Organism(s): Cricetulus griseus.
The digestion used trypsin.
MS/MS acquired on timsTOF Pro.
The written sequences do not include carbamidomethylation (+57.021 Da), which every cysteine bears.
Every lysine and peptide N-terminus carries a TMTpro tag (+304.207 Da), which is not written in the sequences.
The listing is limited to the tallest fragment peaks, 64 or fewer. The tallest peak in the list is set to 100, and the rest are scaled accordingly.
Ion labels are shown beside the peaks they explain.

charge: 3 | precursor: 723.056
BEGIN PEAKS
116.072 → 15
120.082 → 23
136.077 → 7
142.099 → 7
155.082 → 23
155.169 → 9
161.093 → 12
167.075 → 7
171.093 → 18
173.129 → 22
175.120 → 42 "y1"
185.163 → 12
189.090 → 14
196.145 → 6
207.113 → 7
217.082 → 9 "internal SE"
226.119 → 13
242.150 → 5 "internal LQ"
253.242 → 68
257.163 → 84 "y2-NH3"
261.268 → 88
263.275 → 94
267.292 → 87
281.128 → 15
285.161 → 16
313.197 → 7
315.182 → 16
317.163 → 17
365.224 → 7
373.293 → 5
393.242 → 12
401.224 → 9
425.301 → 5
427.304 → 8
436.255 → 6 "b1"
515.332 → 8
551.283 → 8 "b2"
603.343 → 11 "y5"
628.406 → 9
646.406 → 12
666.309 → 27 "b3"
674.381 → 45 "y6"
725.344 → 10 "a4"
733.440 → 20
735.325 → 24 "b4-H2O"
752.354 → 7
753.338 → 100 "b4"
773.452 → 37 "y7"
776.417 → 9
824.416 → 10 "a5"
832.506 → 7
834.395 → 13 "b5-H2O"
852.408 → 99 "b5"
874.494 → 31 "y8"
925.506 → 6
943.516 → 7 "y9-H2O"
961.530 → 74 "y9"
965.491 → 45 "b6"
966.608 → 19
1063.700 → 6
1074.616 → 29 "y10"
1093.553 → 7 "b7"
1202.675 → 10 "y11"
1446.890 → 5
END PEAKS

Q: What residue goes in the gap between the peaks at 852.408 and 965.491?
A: A difference of 113.083 is observed; it matches leucine or isoleucine (L/I), residue mass 113.084.

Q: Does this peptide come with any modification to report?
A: Nope.

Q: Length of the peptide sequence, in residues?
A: A total of 17 residues.

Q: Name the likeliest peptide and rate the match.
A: MDDSVLQLSTVASELVR
Chance of being right: 99%

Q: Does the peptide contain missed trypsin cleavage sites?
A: There are none.

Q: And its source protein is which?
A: Sorting nexin (Snx33, G3H0E5), residues 388 to 404.